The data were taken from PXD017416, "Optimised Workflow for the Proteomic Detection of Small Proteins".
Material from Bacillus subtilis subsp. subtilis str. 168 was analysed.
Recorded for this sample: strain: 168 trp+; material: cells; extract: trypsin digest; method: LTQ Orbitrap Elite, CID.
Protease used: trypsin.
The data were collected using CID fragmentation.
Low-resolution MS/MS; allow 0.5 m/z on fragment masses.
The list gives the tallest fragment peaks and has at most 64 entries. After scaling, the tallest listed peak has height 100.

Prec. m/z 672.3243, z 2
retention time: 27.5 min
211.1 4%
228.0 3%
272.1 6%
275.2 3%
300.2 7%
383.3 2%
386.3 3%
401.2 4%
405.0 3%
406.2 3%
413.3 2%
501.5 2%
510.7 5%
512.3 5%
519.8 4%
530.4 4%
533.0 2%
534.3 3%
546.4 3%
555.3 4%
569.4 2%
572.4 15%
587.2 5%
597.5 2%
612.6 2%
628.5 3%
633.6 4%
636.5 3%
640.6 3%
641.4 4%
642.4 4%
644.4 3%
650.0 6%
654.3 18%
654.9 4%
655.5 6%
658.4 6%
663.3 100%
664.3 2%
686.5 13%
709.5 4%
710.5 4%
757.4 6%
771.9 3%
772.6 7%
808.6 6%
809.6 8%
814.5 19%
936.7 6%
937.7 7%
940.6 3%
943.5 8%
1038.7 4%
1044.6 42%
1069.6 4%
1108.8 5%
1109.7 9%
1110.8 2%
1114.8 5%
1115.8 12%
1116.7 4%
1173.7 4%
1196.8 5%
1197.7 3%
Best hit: (cam)-IETEGANPAEQK
Reliability: 80%
Other possibilities: nothing close
Precursor neutral mass: 1342.634 Da
Peak annotations: 663.3 (precursor-H2O++), 1044.6 (y10), 814.5 (y8), 572.4 (y5), 686.5 (y6), 943.5 (y9), 300.2 (b2), 658.4 (b6), 757.4 (y7), 512.3 (b4-H2O), 1069.6 (b10), 401.2 (b3), 530.4 (b4), 1173.7 (y11), 386.3 (y3-H2O), 940.6 (b9), 275.2 (y2), 569.4 (b5-H2O), 383.3 (b3-H2O)